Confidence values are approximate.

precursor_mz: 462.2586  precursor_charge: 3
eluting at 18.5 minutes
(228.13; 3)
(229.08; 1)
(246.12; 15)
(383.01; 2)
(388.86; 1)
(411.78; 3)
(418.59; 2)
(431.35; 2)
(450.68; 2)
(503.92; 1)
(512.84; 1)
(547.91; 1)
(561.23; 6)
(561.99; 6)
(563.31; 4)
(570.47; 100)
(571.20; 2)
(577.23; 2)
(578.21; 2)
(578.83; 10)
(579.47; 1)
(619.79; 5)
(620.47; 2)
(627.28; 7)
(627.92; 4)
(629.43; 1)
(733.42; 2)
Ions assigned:
246.12 y2
411.78 y7(2+)
563.31 b4
570.47 b9(2+)
228.13 y2-H2O
561.23 b9-H2O(2+)
Best candidate: KRYDGLKYDVK
Confidence: 0.99
PTMs: none
Formula: C63H101N17O18
Theoretical neutral mass: 1383.7510 Da
Source protein: Translin (TSN, Q15631)
Protein positions: 193-203

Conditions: Sample from Homo sapiens. Experimental condition: material: cultured cells; health: colorectal cancer; mixed cell lines: SW480 (non-metastatic) and SW620 (metastatic). Proteolysis: trypsin. Tandem mass spectra were obtained on LTQ Orbitrap Velos. Fragment masses are of low resolution, good to about 0.5 m/z.